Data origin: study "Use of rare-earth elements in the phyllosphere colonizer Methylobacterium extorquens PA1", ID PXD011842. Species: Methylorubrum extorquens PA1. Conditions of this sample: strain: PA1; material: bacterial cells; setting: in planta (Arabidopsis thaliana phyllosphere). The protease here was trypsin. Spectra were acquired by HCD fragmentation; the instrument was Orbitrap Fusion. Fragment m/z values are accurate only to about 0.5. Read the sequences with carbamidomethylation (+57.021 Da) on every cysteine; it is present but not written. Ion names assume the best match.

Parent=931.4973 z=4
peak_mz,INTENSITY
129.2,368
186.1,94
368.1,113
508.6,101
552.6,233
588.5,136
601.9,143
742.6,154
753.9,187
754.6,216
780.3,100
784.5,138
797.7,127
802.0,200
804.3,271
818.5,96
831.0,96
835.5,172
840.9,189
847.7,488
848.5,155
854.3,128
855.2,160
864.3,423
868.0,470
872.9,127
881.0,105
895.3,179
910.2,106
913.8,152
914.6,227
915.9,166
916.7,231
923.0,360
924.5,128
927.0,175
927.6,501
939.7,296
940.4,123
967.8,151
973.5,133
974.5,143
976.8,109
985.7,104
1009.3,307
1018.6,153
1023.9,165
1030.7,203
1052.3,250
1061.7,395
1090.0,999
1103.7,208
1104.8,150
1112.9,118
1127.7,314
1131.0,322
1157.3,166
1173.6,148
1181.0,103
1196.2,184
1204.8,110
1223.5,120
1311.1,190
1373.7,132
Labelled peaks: y7 847.7, y10²⁺ +GAK 552.6, y18²⁺ 967.8, y20²⁺ +ST 1061.7, y23²⁺ +VSH 1223.5, y27²⁺ 1373.7, y32³⁺ 1090.0, y33³⁺ +I 1127.7, b2 +AG 129.2, b3 +G 186.1, b22²⁺ 973.5, b26²⁺ 1204.8, b28²⁺ +IV 1311.1, y30³⁺ or y19-H2O²⁺ 1009.3, y10 or b24²⁺ 1103.7, b14-H2O or y22²⁺ 1173.6, y7 iso1 848.5
Match: AGGASINQAHAGVGSVSHSTGVLFDSIVGAKPTLVVYR
Estimated confidence: good
Also possible: none in contention
Mods: none
Elemental formula: C164H264N48O51
Precursor mass error: +1.6 ppm
Intensity explained: 34%
Backbone bonds with an ion: 12 of 37
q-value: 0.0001